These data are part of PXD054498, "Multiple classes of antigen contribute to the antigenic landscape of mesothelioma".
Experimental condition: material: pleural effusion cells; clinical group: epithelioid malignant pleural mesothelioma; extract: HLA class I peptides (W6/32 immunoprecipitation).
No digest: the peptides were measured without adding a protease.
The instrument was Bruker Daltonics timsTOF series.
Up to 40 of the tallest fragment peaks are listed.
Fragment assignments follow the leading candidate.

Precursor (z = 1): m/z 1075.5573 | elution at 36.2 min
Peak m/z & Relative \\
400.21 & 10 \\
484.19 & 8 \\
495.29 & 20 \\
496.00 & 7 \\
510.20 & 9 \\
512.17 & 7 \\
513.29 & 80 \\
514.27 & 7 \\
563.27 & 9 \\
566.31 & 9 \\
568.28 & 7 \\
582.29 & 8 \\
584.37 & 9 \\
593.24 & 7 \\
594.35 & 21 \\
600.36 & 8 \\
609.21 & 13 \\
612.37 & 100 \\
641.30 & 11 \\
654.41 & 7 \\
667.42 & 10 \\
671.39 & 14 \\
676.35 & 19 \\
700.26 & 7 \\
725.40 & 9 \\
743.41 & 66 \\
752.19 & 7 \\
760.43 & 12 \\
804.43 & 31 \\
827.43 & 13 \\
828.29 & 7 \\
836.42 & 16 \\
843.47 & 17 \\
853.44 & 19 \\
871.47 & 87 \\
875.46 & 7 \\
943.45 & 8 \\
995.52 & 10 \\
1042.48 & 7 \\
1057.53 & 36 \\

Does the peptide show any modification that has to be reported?
Nope.

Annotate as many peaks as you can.
| m/z | ion |
|---|---|
| 400.21 | b4 |
| 495.29 | b5-18 |
| 513.29 | b5 |
| 563.27 | y4 |
| 584.37 | a6 |
| 594.35 | b6-18 |
| 612.37 | b6 |
| 676.35 | y5 |
| 725.40 | b7-18 |
| 743.41 | b7 |
| 804.43 | y6 |
| 843.47 | a8 |
| 853.44 | b8-18 |
| 871.47 | b8 |
| 875.46 | y7 |
| 1057.53 | precursor-18 |

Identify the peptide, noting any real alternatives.
EAAKLVMQW
Estimated confidence: 99%

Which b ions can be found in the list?
b4, b5, b6, b7 and b8.